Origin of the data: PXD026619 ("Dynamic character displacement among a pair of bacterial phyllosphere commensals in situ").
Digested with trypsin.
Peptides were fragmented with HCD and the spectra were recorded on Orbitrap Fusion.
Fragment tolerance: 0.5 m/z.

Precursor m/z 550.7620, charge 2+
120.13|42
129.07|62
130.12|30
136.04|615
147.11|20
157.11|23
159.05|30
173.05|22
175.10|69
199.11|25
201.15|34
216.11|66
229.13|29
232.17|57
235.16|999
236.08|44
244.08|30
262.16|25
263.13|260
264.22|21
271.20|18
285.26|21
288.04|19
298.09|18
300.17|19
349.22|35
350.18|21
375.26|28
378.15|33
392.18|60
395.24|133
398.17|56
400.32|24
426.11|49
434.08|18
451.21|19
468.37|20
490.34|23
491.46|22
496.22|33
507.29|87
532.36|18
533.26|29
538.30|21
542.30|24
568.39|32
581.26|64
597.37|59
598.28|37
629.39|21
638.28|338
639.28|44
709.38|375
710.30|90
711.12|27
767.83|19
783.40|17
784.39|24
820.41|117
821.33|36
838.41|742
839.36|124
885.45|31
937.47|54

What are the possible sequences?
YVEAGWYGR
How sure: near certain, 99%
Lower-ranked matches: none found

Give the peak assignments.
175.10 y1, 232.17 y2, 395.24 y3, 581.26 y4, 638.28 y5, 709.38 y6, 838.41 y7, 937.47 y8, 263.13 b2, 392.18 b3, 157.11 y1-H2O, 378.15 y3-NH3, 820.41 y7-H2O, 235.16 a2, 159.05 imm(W), 639.28 y5 isotope, 710.30 y6 isotope, 839.36 y7 isotope